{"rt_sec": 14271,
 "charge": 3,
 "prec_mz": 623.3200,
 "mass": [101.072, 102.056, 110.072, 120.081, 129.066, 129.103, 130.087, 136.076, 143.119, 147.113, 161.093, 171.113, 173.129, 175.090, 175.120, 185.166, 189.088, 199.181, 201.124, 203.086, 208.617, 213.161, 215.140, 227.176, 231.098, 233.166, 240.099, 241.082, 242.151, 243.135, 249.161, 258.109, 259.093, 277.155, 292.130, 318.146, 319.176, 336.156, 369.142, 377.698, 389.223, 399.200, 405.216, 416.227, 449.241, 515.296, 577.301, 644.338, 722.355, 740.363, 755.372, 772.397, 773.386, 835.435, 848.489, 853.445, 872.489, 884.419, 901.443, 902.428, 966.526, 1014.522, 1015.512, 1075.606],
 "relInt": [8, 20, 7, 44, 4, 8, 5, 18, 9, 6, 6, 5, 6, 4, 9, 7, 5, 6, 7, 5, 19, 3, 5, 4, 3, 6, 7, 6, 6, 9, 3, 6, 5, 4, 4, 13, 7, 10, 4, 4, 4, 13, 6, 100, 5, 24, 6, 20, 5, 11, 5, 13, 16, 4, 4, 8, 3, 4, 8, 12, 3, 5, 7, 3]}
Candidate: TSFIQYLLEQ[+0.9840]EVPGSR [98%]
PTMs: deamidation on Q10
Molecular formula: C84H130N20O28
Error: +1.0 ppm
Matched intensity: 77%
Bonds covered: 13 of 15
Protein's organism: Homo sapiens
Precursor neutral mass: 1866.938 Da
Residues whose order the peaks leave open: T1-S2, G14-S15
Annotated peaks: Q immonium (101.072); E immonium (102.056); F immonium (120.081); Y immonium (136.076); a(2) (161.093); y(1) (175.120); b(2) (189.088); internal-LL-CO (199.181); y(4)²⁺ (208.617); internal-LE-CO (215.140); internal-LL (227.176); internal-EQ[+0.9840]-CO (231.098); internal-EQ[+0.9840]-H2O (241.082); internal-IQ (242.151); internal-LE (243.135); internal-YL-CO (249.161); internal-EQ[+0.9840] (259.093); internal-YL (277.155); internal-QY (292.130); b(3)-H2O (318.146); y(3) (319.176); b(3) (336.156); internal-FIQ (389.223); y(4)-NH3 (399.200); internal-IQY (405.216); y(4) (416.227); b(4) (449.241); y(5) (515.296); b(5) (577.301); y(6) (644.338); b(6)-H2O (722.355); b(6) (740.363); y(7)-H2O (755.372); y(7) (773.386); b(7)-H2O (835.435); b(7) (853.445); y(8)-H2O (884.419); y(8) (902.428); b(8) (966.526); y(9) (1015.512)

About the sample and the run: Material from Homo sapiens was analysed. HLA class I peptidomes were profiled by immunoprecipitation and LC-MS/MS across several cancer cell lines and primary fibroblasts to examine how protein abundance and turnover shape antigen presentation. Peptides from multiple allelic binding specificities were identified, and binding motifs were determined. The sample: material: cells; extract: HLA class I bound peptides (immunoprecipitation); fraction: SCX fraction 3. Dissociation method: HCD.